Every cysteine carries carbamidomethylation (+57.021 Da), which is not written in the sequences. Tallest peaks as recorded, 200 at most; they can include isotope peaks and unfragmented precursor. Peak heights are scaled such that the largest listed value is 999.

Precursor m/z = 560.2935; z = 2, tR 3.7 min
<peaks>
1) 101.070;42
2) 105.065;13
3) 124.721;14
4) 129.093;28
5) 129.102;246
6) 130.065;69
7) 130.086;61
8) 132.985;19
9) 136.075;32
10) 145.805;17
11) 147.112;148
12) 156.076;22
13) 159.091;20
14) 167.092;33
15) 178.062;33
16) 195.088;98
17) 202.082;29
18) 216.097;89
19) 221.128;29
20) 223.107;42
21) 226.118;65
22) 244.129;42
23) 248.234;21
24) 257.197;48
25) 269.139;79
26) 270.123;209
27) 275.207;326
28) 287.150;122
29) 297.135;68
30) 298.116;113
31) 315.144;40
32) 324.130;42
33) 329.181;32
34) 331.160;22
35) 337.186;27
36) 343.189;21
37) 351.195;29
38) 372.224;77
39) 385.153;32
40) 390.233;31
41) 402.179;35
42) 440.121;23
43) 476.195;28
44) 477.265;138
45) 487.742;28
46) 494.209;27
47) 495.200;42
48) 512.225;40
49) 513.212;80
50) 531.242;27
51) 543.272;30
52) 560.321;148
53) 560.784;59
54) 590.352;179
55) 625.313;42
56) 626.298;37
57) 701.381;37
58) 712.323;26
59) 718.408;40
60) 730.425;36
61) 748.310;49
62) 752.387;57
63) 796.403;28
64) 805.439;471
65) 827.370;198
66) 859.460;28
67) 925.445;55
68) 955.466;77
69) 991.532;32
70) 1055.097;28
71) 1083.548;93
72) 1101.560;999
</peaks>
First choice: QWSQLSDKK
How sure: confident, 99%
Mods: none
Chemical formula: C49H78N14O16
Monoisotopic mass: 1118.5720 Da
Precursor mass error: +0.4 ppm
Bond coverage: 7 of 8
Precursor neutral mass: 1118.572 Da
Interpreted peaks:
- 101.070: a1
- 129.102: y1-H2O
- 130.086: y1-NH3
- 147.112: y1
- 159.091: immonium W
- 216.097: int(SQ)
- 244.129: int(DK)
- 257.197: y2-H2O
- 275.207: y2
- 287.150: a2
- 297.135: b2-H2O
- 298.116: b2-NH3
- 315.144: b2
- 329.181: int(SQL)
- 331.160: int(SDK)
- 351.195: y6-NH3^2
- 372.224: y3-H2O
- 385.153: b3-NH3
- 390.233: y3
- 402.179: b3
- 477.265: y4
- 512.225: b4-H2O
- 513.212: b4-NH3
- 590.352: y5
- 625.313: b5-H2O
- 626.298: b5-NH3
- 701.381: y6-NH3
- 718.408: y6
- 805.439: y7
- 827.370: b7-H2O
- 955.466: b8-H2O

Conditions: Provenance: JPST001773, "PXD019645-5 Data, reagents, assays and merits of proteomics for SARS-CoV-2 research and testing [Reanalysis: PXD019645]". Digest: trypsin. Which instrument? Orbitrap Fusion Lumos.